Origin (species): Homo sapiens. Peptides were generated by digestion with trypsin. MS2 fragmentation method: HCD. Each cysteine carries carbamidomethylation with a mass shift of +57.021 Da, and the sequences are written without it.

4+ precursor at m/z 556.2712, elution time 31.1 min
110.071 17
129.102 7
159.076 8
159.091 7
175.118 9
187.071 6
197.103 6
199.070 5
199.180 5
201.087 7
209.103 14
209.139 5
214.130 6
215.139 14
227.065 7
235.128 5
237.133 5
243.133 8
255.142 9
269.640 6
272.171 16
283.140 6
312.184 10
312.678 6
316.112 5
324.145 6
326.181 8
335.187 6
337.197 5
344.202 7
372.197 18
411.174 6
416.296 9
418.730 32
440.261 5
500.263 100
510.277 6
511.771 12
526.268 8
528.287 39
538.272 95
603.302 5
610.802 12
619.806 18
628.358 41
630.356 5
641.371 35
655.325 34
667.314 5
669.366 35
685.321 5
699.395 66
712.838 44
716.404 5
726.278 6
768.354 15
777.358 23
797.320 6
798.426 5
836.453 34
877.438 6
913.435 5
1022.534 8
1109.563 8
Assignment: GRGTPSIEDAESWHAKPMPR
How sure: 99%
Elemental formula: C95H148N30O30S
Theoretical neutral mass: 2221.0698 Da
Precursor mass error: -6.4 ppm
Matched intensity: 83%
Protein match: Transketolase-like protein 1 (TKTL1, P51854)
Position in protein: 219-238
Species: Homo sapiens
Neutral mass: 2221.056 Da
Residues whose order the peaks leave open: G1-R2, G3-T4, S6-I7, P17-M18
Matched peaks:
110.071 17 immonium H
129.102 7 ?
159.076 8 int(GT)
159.091 7 immonium W
175.118 9 y1
187.071 6 int(DA)
197.103 6 b2-NH3
199.070 5 ?
199.180 5 ?
201.087 7 int(AE)
209.103 14 int(HA)
209.139 5 ?
214.130 6 b2
215.139 14 int(IE-CO)
227.065 7 ?
235.128 5 b5++
237.133 5 ?
243.133 8 int(IE)
255.142 9 y2-NH3
269.640 6 b6-H2O++
272.171 16 y2
283.140 6 ?
312.184 10 ?
312.678 6 ?
316.112 5 int(EDA)
324.145 6 int(WH)
326.181 8 b7-H2O++
335.187 6 b7++
337.197 5 int(HAK)
344.202 7 a4
372.197 18 b4
411.174 6 int(SWH)
416.296 9 ?
418.730 32 y7++
440.261 5 ?
500.263 100 y4
510.277 6 ?
511.771 12 y8++
526.268 8 ?
528.287 39 ?
538.272 95 b6-H2O
603.302 5 ?
610.802 12 y10-H2O++
619.806 18 y10++
628.358 41 y5
630.356 5 ?
641.371 35 a7
655.325 34 y11++
667.314 5 ?
669.366 35 b7
685.321 5 ?
699.395 66 y6
712.838 44 y12++
716.404 5 ?
726.278 6 ?
768.354 15 y13-H2O++
777.358 23 y13++
797.320 6 ?
798.426 5 ?
836.453 34 y7
877.438 6 ?
913.435 5 b9
1022.534 8 y8
1109.563 8 y9